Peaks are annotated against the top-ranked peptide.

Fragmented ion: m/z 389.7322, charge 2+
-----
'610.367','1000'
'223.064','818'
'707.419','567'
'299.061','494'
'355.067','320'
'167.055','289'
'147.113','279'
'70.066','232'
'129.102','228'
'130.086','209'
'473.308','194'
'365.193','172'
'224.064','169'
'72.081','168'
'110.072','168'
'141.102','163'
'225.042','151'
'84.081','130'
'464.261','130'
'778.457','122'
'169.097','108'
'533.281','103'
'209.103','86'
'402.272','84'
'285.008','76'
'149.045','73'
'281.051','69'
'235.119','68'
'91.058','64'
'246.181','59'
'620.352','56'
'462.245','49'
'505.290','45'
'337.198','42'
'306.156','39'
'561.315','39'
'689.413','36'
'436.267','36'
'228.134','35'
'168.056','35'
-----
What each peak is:
y1 +K	147.113
y2 +V	246.181
y4 +GV	402.272
y5 +A	473.308
y6 +H	610.367
y7 +P	707.419
b2 +AP	169.097
b3 +H	306.156
b6 +AGV	533.281
y1-18	129.102
y1-17	130.086
a2	141.102
a6	505.290
precursor	778.457
HA internal	209.103
AGV internal	228.134
PH internal	235.119
HAGV internal	365.193
PHAGV internal	462.245
PHAGVV internal	561.315
imm. P	70.066
imm. V	72.081
imm. K-17	84.081
imm. H	110.072
First choice: APHAGVVK (99%)
Mods: none | Chemical formula: C35H59N11O9 | Theoretical neutral mass: 777.4497 Da | Mass error: +0.2 ppm | Order taken from the database: G5-V6

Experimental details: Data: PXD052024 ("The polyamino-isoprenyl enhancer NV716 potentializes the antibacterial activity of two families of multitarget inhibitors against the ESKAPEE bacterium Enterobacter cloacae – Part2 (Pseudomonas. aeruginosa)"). Organism of origin: Pseudomonas aeruginosa BWHPSA046. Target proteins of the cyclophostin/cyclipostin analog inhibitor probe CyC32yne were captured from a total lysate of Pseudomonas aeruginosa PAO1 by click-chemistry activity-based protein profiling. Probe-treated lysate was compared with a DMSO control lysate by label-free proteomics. Recorded for this sample: strain: PAO1; material: total cell lysate; extract: streptavidin enrichment of desthiobiotin-clicked proteins. The digesting enzyme was trypsin. The instrument was Q Exactive Plus. Processing: isotope clusters collapsed and converted to charge 1; other peaks left as measured.